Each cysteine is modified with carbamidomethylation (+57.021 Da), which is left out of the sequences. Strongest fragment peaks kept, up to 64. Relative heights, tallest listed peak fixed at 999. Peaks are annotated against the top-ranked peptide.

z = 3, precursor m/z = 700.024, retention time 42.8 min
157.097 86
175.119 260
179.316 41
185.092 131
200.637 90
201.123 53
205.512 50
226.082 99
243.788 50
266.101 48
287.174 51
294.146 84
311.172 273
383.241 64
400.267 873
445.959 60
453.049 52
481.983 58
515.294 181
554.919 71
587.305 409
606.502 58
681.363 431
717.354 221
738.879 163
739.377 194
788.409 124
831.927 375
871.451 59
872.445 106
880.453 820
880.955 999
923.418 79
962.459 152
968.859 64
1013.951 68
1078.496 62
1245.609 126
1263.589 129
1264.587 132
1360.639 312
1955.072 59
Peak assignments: 175.12 -> y1, 400.27 -> y3, 200.64 -> y3++, 515.29 -> y4, 717.35 -> y6, 681.36 -> y11++, 738.88 -> y12++, 788.41 -> y13++, 831.93 -> y14++, 880.45 -> y15++, 587.31 -> y15+++, 226.08 -> b2, 383.24 -> y3-NH3, 871.45 -> y15-H2O++, 311.17 -> a3, 157.10 -> int PS-CO, 185.09 -> int PS, 201.12 -> int LS, 739.38 -> y12++ isotope, 880.96 -> y15++ isotope
Rank 1: (pyro)-QNIPSVDLRDFLSDDPKR
Estimated confidence: 99%
Modifications: cyclisation to pyroglutamate on the N-terminus | Elemental formula: C91H144N26O31 | Theoretical neutral mass: 2097.0491 Da | Matched intensity: 76% | Backbone bonds with an ion: 10 of 17 | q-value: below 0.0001 | From protein: 2OG-Fe(II) oxygenase (Fjoh_2839, A5FG14) | Location: 2-19 | Protein's organism: Flavobacterium johnsoniae | Precursor neutral mass: 2097.050 Da | Stretches of unproven order: Q1-N2, L8-L12, S13-D14, P16-K17

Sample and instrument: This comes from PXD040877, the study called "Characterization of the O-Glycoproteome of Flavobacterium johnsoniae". The sample was obtained from Flavobacterium johnsoniae UW101. The sample: strain: UW101; extract: SDS-PAGE gel bands, trypsin digest. The sample was digested using trypsin. Instrument for these spectra: Orbitrap Fusion Lumos.